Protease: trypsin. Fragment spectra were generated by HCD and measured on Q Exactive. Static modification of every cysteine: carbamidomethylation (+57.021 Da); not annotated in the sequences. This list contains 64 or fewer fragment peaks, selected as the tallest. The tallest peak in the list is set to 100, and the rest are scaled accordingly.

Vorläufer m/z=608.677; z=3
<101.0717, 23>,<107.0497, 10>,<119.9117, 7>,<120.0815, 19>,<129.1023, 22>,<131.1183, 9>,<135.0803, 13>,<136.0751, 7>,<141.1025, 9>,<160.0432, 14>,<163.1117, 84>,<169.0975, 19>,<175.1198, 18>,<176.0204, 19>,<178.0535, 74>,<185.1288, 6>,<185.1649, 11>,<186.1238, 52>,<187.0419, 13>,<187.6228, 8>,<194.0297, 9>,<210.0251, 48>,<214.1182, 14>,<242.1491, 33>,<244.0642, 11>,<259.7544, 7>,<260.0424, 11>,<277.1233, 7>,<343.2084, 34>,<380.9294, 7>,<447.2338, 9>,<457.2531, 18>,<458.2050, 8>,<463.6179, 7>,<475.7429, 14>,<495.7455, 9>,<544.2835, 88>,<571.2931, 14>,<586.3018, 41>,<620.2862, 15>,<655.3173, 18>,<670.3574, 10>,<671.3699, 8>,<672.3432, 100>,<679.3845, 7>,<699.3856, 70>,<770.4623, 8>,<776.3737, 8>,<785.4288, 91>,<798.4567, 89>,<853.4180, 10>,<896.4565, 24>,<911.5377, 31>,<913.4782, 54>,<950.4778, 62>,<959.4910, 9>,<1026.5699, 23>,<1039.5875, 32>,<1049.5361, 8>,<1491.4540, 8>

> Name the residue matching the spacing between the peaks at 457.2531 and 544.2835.
Here the gap is 87.0304, a match for serine (S) with its residue mass of 87.0320.

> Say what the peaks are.
101.07 -> immonium Q; 141.10 -> int. PA-CO; 169.10 -> int. PA; 175.12 -> y(1); 242.15 -> int. LQ; 343.21 -> y(3); 457.25 -> y(4); 458.21 -> int. PAASM; 544.28 -> y(5); 571.29 -> int. PAASMI; 586.30 -> b(6); 655.32 -> y(6)-NH3; 672.34 -> y(6); 699.39 -> b(7); 770.46 -> a(8); 785.43 -> y(7); 798.46 -> b(8); 896.46 -> y(8)-NH3; 911.54 -> b(9); 913.48 -> y(8); 1026.57 -> y(9); 1039.59 -> b(10)

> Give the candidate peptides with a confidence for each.
KPAASMIVLQLQSNPAR
Reliability: 99%